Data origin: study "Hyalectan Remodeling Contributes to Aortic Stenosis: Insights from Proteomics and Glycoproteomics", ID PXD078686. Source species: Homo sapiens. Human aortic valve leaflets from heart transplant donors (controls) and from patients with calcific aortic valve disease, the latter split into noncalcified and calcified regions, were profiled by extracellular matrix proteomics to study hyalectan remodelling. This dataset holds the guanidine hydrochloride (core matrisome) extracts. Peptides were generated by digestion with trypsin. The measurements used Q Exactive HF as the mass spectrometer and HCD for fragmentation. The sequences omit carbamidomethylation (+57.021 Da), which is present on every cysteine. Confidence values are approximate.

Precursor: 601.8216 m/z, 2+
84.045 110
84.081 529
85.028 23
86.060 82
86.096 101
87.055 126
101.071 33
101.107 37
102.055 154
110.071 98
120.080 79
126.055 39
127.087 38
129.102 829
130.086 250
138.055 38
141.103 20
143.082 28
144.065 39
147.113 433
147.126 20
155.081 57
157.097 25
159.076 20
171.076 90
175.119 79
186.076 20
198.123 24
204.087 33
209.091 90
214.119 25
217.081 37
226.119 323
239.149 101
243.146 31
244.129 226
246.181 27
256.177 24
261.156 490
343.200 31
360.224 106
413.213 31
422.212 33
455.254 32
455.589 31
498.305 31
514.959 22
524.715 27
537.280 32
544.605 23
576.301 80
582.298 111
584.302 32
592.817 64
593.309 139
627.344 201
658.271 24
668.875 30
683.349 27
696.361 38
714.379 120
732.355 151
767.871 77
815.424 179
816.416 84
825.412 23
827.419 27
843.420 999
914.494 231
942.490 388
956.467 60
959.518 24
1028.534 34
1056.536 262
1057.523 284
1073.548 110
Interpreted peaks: 147.113 y1 +K, 261.156 y2 +N, 360.224 y3 +V, 576.301 y5 +SE, 256.177 b2 +VR, 498.305 b4 +EL, 627.344 b5 +E, 714.379 b6 +S, 843.420 b7 +E, 422.212 b7++, 942.490 b8 +V, 1056.536 b9 +N, 129.102 y1-H2O, 130.086 y1-NH3, 243.146 y2-H2O, 244.129 y2-NH3, 343.200 y3-NH3, 239.149 b2-NH3, 825.412 b7-H2O, 413.213 b7-H2O++, 815.424 a7, 914.494 a8, 1028.534 a9, 592.817 precursor-H2O++, 593.309 precursor-NH3++, 214.119 internal-VN, 217.081 internal-ES, 84.045 imm(E-H2O), 84.081 imm(K-NH3), 86.096 imm(L/I), 87.055 imm(N), 101.107 imm(K), 102.055 imm(E)
Potential peptides:
  VRELESEVNK (99%)
Chemical formula: C50H87N15O19
Calculated monoisotopic mass: 1201.6303 Da
Intensity explained: 72%
Backbone bonds with an ion: 7 of 9
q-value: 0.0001
From protein: Fibroleukin (FGL2, Q14314)
Protein positions: 130-139
Precursor neutral mass: 1201.629 Da
Order not shown by the fragments: V1-R2, E3-L4